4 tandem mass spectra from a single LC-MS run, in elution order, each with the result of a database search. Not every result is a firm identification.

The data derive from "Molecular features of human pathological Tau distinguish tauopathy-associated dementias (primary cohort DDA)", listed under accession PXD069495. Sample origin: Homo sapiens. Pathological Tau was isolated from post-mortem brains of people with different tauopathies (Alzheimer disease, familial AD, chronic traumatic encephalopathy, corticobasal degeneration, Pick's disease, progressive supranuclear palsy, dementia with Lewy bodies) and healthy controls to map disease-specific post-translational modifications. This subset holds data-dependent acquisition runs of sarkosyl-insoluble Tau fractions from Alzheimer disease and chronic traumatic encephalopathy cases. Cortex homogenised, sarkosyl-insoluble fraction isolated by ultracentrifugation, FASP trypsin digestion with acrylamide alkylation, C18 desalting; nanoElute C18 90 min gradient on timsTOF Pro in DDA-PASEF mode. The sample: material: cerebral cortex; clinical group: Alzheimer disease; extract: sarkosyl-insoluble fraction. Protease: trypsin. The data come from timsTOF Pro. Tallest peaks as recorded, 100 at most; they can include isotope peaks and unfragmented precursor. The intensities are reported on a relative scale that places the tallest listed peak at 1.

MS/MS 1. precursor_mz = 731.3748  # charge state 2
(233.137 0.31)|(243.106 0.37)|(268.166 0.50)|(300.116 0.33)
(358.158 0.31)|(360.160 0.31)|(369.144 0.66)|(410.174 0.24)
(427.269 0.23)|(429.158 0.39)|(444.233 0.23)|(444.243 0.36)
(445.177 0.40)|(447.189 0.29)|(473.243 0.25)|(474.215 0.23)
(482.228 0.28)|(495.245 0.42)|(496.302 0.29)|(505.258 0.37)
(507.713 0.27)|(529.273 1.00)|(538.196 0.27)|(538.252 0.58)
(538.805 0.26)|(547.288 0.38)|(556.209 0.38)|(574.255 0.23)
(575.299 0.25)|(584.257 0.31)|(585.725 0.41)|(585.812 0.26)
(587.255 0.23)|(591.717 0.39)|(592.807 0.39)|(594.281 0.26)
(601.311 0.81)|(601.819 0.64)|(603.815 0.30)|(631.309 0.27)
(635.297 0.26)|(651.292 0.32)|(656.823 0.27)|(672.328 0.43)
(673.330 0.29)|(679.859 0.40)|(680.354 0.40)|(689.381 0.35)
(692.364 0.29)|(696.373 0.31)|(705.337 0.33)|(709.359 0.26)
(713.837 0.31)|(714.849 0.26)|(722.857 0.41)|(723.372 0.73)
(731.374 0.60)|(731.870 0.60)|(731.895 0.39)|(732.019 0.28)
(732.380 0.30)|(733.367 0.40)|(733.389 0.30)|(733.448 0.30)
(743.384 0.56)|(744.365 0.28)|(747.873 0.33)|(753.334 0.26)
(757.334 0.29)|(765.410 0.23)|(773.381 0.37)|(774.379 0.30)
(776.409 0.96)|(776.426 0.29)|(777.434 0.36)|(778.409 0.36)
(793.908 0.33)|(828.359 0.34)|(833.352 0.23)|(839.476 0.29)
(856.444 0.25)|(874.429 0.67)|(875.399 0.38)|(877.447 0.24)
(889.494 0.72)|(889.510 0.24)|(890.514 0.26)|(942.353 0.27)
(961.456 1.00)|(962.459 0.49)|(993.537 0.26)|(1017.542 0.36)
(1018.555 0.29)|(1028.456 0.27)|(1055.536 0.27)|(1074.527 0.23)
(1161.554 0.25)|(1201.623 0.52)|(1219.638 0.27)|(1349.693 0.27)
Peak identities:
243.106  b_2
445.177  b_3
556.209  b_4-NH3
601.311  y_5-NH3
689.381  y_6
722.857  precursor-NH3 2+
776.409  y_7
889.494  y_8
1017.542  y_9
1201.623  y_10-H2O
1219.638  y_10
First choice: NQW[+15.9949]QLSADDLKK
ID confidence: 0.40
Also possible: none
Precursor neutral mass: 1460.735 Da

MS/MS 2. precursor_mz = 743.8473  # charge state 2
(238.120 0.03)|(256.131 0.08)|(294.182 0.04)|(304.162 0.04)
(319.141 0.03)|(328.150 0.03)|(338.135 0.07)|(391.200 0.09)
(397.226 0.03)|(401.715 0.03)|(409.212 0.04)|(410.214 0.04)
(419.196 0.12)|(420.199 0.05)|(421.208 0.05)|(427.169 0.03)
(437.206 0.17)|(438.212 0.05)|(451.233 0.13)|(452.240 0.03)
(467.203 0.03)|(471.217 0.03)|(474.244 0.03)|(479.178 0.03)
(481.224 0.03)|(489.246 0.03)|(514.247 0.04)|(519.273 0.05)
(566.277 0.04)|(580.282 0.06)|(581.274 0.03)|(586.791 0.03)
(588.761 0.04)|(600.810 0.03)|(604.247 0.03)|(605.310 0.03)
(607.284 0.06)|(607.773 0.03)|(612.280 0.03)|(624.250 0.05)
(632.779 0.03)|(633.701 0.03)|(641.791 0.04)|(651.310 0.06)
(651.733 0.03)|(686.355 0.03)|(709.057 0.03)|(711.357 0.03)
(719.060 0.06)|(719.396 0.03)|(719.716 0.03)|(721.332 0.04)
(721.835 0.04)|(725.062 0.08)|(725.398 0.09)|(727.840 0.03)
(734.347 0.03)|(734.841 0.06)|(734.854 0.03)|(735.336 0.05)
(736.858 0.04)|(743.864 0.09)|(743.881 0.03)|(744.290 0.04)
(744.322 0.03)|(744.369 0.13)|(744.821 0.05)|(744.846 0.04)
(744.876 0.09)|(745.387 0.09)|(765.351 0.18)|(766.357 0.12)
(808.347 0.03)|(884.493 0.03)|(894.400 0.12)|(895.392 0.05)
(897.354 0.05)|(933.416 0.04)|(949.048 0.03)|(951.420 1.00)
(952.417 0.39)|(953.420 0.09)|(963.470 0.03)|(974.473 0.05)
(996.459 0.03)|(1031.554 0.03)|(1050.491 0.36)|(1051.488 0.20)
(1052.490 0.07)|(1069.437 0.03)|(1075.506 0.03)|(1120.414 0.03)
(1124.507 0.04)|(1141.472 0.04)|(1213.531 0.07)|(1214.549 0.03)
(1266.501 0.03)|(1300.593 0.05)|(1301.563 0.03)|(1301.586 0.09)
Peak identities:
256.131  b_3-H2O
304.162  y_2
338.135  int. SSY
409.212  a_4
419.196  b_4-H2O
420.199  b_4-H2O iso1
437.206  b_4
438.212  b_4 iso1
451.233  y_3
452.240  y_3 iso1
467.203  y_8-H2O 2+
580.282  y_4
607.284  y_10 2+
641.791  y_11-H2O 2+
651.310  y_5
734.841  precursor-H2O 2+
765.351  y_6
766.357  y_6 iso1
894.400  y_7
933.416  y_8-H2O
951.420  y_8
952.417  y_8 iso1
953.420  y_8 iso2
1050.491  y_9
1051.488  y_9 iso1
1052.490  y_9 iso2
1213.531  y_10
1300.593  y_11
First choice: VSSYVGENAEFER
ID confidence: 0.99
Also possible: none
Formula: C64H95N17O24 | Intensity explained: 56% | Source protein: Succinyl-CoA:3-ketoacid coenzyme A transferase 1, mitochondrial (OXCT1, P55809) | Precursor neutral mass: 1485.680 Da | Peptide ends: one end was not made by the enzyme

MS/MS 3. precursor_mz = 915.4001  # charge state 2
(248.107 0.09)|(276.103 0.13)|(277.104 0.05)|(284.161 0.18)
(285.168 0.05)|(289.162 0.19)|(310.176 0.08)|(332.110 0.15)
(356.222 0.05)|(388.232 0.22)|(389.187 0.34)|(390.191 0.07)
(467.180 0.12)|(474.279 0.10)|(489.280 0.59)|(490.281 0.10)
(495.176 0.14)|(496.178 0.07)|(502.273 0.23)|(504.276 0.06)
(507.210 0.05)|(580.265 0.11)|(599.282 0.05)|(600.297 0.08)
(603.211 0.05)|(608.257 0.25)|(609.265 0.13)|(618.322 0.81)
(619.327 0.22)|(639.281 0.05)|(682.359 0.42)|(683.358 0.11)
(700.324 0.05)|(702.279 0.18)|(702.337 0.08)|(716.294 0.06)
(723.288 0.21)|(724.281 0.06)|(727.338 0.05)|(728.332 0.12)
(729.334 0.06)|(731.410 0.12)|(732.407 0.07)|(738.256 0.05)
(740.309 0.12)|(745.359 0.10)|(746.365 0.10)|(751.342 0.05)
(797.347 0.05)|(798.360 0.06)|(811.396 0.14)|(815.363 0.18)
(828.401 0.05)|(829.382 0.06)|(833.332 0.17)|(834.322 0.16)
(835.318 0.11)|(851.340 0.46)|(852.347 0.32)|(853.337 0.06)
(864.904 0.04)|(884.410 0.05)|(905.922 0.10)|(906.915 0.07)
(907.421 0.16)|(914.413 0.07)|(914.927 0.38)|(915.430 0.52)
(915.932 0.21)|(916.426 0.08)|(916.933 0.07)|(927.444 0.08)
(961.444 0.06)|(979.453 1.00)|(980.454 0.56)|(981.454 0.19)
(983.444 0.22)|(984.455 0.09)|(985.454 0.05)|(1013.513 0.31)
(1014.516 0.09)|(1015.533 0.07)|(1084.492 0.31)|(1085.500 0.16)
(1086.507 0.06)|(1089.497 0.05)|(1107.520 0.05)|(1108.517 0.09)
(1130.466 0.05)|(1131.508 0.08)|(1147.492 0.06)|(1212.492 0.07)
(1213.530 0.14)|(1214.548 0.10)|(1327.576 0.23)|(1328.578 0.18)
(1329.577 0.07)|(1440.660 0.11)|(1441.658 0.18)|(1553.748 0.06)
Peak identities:
289.162  y_2
332.110  b_3
388.232  y_3
467.180  a_4
489.280  y_4
490.281  y_4 iso1
495.176  b_4
496.178  b_4 iso1
507.210  int. DDYL
580.265  a_5
608.257  b_5
609.265  b_5 iso1
618.322  y_5
619.327  y_5 iso1
723.288  b_6
731.410  y_6
732.407  y_6 iso1
798.360  y_13-H2O 2+
833.332  b_7-H2O
834.322  b_7-NH3
835.318  b_7-NH3 iso1
851.340  b_7
852.347  b_7 iso1
961.444  y_8-H2O
979.453  y_8
980.454  y_8 iso1
981.454  y_8 iso2
1089.497  y_9-H2O
1107.520  y_9
1212.492  b_10
First choice: TDDYLDQPC[+47.9847]LETVNR
ID confidence: 0.90
Also possible: none
Formula: C74H116N20O32S | Intensity explained: 45% | Source protein: Rab GDP dissociation inhibitor alpha (GDI1, P31150) | Precursor neutral mass: 1828.786 Da

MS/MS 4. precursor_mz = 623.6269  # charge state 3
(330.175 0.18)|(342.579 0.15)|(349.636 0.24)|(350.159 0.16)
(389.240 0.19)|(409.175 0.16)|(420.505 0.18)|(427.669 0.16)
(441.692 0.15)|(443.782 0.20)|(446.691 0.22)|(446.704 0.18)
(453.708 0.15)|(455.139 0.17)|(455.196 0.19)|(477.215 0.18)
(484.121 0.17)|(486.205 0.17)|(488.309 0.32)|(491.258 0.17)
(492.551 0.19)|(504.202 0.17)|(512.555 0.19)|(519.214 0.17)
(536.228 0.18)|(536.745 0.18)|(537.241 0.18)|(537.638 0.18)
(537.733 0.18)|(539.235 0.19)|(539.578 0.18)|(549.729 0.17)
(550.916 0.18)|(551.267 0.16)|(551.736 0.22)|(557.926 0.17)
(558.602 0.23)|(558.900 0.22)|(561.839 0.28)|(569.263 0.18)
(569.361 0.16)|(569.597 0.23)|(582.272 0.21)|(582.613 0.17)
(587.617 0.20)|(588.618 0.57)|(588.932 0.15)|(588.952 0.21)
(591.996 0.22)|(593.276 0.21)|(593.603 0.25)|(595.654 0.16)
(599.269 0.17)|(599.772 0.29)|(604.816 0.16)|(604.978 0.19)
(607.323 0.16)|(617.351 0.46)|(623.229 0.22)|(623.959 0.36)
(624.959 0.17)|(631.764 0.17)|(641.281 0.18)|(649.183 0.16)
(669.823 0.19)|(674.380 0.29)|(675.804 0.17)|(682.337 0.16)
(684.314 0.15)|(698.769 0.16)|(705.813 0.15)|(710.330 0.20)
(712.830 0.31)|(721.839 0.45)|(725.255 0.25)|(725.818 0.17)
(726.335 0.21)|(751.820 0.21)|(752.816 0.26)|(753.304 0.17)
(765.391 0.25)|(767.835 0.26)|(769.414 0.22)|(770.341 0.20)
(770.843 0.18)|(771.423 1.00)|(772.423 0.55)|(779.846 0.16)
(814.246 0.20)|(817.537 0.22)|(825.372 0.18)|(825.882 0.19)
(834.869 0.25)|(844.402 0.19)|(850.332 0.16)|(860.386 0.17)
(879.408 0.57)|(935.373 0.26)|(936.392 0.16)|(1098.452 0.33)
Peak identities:
389.240  y_3
488.309  y_4
617.351  y_5
674.380  y_6
725.255  b_6
770.341  y_13-NH3 2+
770.843  y_13-NH3 2+ iso1
771.423  y_7
772.423  y_7 iso1
935.373  b_8
1098.452  b_9
First choice: LAQDPFPLYPGEVLEK, carrying an iron(III) ion in place of three protons (+52.911 Da) at an undetermined site
ID confidence: 0.40
Also possible: none
Precursor neutral mass: 1867.859 Da